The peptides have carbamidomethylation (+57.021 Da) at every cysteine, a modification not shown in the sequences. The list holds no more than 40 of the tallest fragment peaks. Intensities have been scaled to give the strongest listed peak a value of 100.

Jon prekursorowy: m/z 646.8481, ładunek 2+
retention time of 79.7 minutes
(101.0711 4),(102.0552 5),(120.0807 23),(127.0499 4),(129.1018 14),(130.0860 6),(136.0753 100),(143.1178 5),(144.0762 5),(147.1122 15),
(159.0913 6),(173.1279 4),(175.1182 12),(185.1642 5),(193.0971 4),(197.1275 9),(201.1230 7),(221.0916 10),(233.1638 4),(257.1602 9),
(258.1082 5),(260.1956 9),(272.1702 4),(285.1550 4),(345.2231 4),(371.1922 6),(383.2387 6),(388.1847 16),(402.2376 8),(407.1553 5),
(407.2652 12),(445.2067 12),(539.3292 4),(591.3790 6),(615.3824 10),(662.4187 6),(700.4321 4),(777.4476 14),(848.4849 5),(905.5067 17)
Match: [Gln->pyro-Glu]-QIYGADAALFLK - near certain
Modifications: cyclisation to pyroglutamate on the N-terminus | Theoretical neutral mass: 1291.6812 Da | Backbone bonds with an ion: 8 of 11 | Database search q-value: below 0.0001 | Measured neutral mass: 1291.682 Da | Residues the ladder does not order: Q1-Y3, A8-L9
Peak identities:
immonium Q: 101.0711
immonium F: 120.0807
y_1-H2O: 129.1018
y_1-NH3: 130.0860
immonium Y: 136.0753
y_1: 147.1122
internal YG-CO: 193.0971
a_2: 197.1275
internal YG: 221.0916
internal ADA: 258.1082
y_2: 260.1956
internal DAAL: 371.1922
b_3: 388.1847
internal YGAD: 407.1553
y_3: 407.2652
b_4: 445.2067
y_5: 591.3790
y_6: 662.4187
y_7: 777.4476
y_8: 848.4849
y_9: 905.5067

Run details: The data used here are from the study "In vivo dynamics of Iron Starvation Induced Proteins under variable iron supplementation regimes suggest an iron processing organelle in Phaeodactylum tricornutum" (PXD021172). The sample was obtained from Phaeodactylum tricornutum. Experimental condition: material: cells. Digestion was done with trypsin. Instrument | Q Exactive Plus.